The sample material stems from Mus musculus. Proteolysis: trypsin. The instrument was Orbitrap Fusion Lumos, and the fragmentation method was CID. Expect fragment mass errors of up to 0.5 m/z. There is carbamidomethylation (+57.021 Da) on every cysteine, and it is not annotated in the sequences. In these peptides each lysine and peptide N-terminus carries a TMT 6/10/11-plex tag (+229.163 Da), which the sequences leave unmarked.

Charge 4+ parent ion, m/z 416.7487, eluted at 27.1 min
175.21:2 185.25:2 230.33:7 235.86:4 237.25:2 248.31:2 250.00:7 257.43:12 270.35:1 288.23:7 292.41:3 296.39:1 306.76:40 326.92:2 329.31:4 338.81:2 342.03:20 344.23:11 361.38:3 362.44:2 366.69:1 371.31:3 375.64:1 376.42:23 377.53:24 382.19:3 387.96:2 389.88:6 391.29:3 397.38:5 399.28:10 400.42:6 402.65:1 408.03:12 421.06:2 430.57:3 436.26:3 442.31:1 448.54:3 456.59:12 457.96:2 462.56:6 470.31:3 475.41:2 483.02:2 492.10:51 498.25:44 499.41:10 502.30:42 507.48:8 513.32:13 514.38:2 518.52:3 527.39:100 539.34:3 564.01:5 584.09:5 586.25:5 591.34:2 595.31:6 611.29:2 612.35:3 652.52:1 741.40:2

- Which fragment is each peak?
  376.42 is y1 +K; 513.32 is y2 +H; 257.43 is y2++; 612.35 is y3 +V; 456.59 is y6++ +AVE; 492.10 is y7++ +A; 527.39 is y8++ +A; 584.09 is y9++ +I; 361.38 is b1 +M; 498.25 is b2 +H; 342.03 is b4++ +IA; 377.53 is b5++ +A; 470.31 is a2; 499.41 is b2 M+1; 514.38 is y2 M+1

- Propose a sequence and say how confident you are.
  MHIAAAVEVHK, 0.99